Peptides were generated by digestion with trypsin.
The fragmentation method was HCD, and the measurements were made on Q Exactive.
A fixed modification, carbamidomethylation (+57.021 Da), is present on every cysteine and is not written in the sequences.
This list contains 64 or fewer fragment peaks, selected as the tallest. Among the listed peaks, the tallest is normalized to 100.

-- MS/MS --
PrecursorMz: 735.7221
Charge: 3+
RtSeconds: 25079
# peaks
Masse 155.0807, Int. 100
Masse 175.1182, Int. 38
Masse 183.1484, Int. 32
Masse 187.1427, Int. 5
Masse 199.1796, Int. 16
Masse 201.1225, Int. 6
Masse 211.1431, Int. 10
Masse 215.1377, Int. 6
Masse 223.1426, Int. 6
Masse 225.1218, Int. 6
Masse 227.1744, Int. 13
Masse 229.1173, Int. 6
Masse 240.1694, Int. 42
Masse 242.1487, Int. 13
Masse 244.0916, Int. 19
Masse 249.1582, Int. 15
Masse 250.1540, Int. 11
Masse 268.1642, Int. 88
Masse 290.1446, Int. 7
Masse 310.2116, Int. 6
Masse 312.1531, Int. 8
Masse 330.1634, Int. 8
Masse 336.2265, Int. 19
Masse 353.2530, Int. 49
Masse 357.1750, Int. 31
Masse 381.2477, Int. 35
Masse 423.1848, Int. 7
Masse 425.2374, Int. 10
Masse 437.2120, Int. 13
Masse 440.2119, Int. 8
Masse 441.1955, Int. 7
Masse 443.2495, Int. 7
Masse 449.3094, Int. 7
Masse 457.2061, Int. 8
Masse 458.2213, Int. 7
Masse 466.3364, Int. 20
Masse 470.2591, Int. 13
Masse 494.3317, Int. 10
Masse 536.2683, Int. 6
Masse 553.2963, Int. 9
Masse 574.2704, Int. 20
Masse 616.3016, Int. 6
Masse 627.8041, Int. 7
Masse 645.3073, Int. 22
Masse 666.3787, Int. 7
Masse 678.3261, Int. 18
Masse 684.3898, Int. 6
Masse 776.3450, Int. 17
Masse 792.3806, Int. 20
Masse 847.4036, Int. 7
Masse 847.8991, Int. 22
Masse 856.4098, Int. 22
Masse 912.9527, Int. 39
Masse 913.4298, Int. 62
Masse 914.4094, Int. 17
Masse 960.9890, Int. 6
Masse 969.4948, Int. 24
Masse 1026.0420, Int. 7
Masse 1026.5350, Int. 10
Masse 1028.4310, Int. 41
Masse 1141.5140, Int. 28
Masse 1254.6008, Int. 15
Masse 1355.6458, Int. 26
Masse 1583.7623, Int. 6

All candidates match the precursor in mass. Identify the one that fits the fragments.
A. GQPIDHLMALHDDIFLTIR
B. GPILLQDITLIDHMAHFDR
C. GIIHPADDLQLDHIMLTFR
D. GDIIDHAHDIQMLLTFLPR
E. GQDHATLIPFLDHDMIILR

B, peptide GPILLQDITLIDHMAHFDR. Ion matches (b and y): 1 for A, 23 for B, 1 for C, 1 for D and 1 for E.

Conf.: very strong, 99%
Annotated peaks:
175.1182 → y1
290.1446 → y2
437.2120 → y3
574.2704 → y4
645.3073 → y5
776.3450 → y6
457.2061 → y7^2+
1028.4310 → y8
1141.5140 → y9
1254.6008 → y10
627.8041 → y10^2+
1355.6458 → y11
678.3261 → y11^2+
1583.7623 → y13
792.3806 → y13^2+
856.4098 → y14^2+
912.9527 → y15^2+
969.4948 → y16^2+
1026.0420 → y17^2+
155.0807 → b2
268.1642 → b3
381.2477 → b4
494.3317 → b5
847.4036 → y14-18^2+
847.8991 → y14-17^2+
960.9890 → y16-17^2+
250.1540 → b3-18
240.1694 → a3
353.2530 → a4
466.3364 → a5
183.1484 → internal-PI-28
187.1427 → internal-IT-28
199.1796 → internal-IL-28
201.1225 → internal-DI-28
211.1431 → internal-PI
215.1377 → internal-IT
227.1744 → internal-IL
229.1173 → internal-DI
242.1487 → internal-LQ
244.0916 → internal-QD
312.1531 → internal-DIT-18
330.1634 → internal-DIT
357.1750 → internal-LQD
443.2495 → internal-DITL
458.2213 → internal-QDIT
470.2591 → internal-LLQD
1026.5350 → y17^2+ iso1